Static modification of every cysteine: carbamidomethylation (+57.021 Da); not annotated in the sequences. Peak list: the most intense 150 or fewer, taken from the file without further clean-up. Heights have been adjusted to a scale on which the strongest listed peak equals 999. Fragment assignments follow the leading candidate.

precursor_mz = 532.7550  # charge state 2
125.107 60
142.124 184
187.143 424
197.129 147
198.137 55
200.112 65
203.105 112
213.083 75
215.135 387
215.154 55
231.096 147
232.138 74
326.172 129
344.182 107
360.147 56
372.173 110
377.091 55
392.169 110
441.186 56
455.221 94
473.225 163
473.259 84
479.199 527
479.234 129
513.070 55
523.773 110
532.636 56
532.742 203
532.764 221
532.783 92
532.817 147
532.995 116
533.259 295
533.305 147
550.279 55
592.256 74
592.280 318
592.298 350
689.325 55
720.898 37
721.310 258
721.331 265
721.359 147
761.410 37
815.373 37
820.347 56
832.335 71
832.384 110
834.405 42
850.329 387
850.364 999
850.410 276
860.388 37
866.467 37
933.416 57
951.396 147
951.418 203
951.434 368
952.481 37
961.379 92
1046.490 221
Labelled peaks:
232.138	y2 +GR
392.169	y3 +C
479.199	y4 +S
592.280	y5 +L
721.331	y6 +E
850.364	y7 +E
951.418	y8 +T
215.135	b2 +LT
344.182	b3 +E
473.225	b4 +E
231.096	y4-18^2
832.335	y7-18
933.416	y8-18
197.129	b2-18
326.172	b3-18
455.221	b4-18
815.373	b7-18
187.143	a2
372.173	internal-EEL
Ranking: {"LTEELSCGR": 0.99}
Precursor mass error: -1.3 ppm | Intensity explained: 45% | Cleavages seen: 7 of 8 | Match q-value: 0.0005 | Precursor neutral mass: 1063.495 Da | Order not fixed by the main ion series: G8-R9

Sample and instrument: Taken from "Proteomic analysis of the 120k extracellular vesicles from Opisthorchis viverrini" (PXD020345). The material is from Opisthorchis viverrini. The study characterises the proteome of purified 120k extracellular vesicles secreted by adult Opisthorchis viverrini liver flukes. The vesicles were split by sequential extraction into surface peptides released by trypsin shaving, intravesicular cargo proteins and membrane proteins. Cargo and membrane proteins were each run on a gel and cut into five slices. Cleaved with trypsin. Acquisition instrument: TripleTOF 6600.